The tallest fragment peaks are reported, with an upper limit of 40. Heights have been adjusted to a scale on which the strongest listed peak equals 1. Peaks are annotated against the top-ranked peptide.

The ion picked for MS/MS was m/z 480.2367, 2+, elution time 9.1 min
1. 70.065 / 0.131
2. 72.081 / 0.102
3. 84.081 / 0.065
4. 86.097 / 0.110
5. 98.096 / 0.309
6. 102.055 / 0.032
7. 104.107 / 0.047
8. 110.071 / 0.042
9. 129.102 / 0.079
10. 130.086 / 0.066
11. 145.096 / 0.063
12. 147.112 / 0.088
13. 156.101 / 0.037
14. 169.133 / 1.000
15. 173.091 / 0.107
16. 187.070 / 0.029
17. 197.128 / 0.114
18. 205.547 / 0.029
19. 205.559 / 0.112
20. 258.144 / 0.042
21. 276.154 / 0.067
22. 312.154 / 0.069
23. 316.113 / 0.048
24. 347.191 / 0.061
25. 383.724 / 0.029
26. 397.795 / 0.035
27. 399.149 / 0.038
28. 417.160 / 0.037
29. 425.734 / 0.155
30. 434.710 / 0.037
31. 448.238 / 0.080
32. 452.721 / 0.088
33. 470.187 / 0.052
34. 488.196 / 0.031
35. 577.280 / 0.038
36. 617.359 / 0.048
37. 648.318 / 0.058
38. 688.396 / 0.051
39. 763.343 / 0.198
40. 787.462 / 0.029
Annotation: 147.11: y1, 276.15: y2, 347.19: y3, 448.24: y4, 577.28: y5, 648.32: y6, 763.34: y7, 197.13: b2, 312.15: b3, 129.10: y1-18, 130.09: y1-17, 258.14: y2-18, 70.07: a1, 169.13: a2, 145.10: int(TA-28), 173.09: int(TA), 187.07: int(DA), 316.11: int(DAE), 417.16: int(DAET), 72.08: imm(V), 84.08: imm(K-17), 102.06: imm(E)
Best candidate: [Delta:H(2)C(2)]-AVDAETAEK
How sure: 85%
Calculated mass: 958.4607 Da | Explained intensity: 67% | Bond coverage: 7 of 8 | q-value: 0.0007 | Taxon: Streptococcus sp.

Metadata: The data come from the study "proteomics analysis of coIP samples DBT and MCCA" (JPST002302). Organism of origin: Mus musculus. Sample conditions: treatment: anti-DBT antibody pull-down. Digestion enzyme: trypsin. For these measurements the instrument was Q Exactive and fragmentation was done by HCD.